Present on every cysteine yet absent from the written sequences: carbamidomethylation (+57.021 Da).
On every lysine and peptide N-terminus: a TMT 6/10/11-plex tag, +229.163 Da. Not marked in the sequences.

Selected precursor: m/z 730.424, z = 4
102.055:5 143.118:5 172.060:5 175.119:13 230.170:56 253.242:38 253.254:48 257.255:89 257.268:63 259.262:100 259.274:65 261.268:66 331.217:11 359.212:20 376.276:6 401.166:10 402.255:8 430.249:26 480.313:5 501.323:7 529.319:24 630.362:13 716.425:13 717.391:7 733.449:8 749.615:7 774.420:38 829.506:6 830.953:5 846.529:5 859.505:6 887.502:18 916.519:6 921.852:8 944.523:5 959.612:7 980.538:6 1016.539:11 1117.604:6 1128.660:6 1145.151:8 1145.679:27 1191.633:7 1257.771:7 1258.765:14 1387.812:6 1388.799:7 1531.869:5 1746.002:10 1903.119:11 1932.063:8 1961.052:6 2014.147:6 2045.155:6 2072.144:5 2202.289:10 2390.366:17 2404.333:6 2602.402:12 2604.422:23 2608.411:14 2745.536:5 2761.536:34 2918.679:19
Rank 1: EAVTSGLETGKEIGELLSNKR
Est. probability: 99%
Elemental formula: C118[13C]12H223N30[15N]3O41
Calculated monoisotopic mass: 2917.6693 Da
Explained intensity: 40%
Bonds covered: 16 of 20
Source protein: Uncharacterized protein (MGAL_10B050894, A0A8B6H2S7)
Residues: 66-86
Order not fixed by the main ion series: G10-K11, G14-E15, S18-K20
Marked peaks:
Imm-E	102.06
y1	175.12
tag ion	230.17
a1	331.22
b1	359.21
a2	402.26
b2	430.25
y6 2+	480.31
a3	501.32
b3	529.32
b4	630.36
y4-NH3	716.43
b5	717.39
y4	733.45
b6	774.42
y5-NH3	829.51
b12 2+	830.95
y5	846.53
a7	859.51
b7	887.50
y6	959.61
b15 2+	980.54
b8	1016.54
b9	1117.60
y8-NH3	1128.66
y17 2+	1145.15
y8	1145.68
y9	1258.77
y10	1387.81
b11	1531.87
y13	1903.12
y14-H2O	2014.15
y16	2202.29
y18	2390.37
prec	2918.68

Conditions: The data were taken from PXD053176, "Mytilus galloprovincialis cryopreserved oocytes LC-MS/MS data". Taxonomy: Mytilus galloprovincialis. Recorded for this sample: material: oocytes; multiplexed conditions: seawater control, DMSO 1.5 M, ethylene glycol 1.5 M, each cryoprotectant with flash freezing or monitored slow freezing; fraction: 5. The digest was prepared with trypsin. Instrument of acquisition: LTQ Orbitrap Elite.